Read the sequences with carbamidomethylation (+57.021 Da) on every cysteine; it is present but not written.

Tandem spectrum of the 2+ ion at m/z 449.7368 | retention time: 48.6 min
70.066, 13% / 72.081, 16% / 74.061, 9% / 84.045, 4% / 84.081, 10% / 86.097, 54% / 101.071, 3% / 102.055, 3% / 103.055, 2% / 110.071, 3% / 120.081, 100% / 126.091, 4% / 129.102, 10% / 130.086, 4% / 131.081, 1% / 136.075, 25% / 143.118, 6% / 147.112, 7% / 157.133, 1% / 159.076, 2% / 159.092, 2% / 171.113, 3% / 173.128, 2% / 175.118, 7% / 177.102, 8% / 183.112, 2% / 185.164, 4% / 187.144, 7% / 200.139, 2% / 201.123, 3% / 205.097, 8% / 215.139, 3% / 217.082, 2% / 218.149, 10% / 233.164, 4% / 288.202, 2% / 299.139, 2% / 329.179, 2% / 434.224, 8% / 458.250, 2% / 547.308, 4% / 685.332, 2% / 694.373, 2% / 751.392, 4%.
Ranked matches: {"FGFLAESK": 0.85, "none of these": 0.15}
Chemical formula: C43H63N9O12 | Calculated mass: 897.4596 Da | Intensity explained: 62% | Bond coverage: 5 of 7 | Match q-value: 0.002 | Species: Phaeocystis antarctica | Measured neutral mass: 897.459 Da | Termini: one end was not made by the enzyme | Order not shown by the fragments: A5-S7
Ion assignments: {"120.081": "immonium F", "86.097": "immonium L/I", "129.102": "y1-H2O", "84.081": "immonium K-NH3", "434.224": "y4", "205.097": "b2", "177.102": "a2", "147.112": "y1", "84.045": "immonium E-H2O", "547.308": "y5", "751.392": "y7", "130.086": "y1-NH3", "102.055": "immonium E", "217.082": "int. ES", "694.373": "y6"}

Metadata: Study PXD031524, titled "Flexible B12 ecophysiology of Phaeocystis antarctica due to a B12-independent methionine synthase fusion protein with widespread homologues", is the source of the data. In terms of species, the sample is from Phaeocystis antarctica. Cleaved with trypsin. Instrument for these spectra: Q Exactive.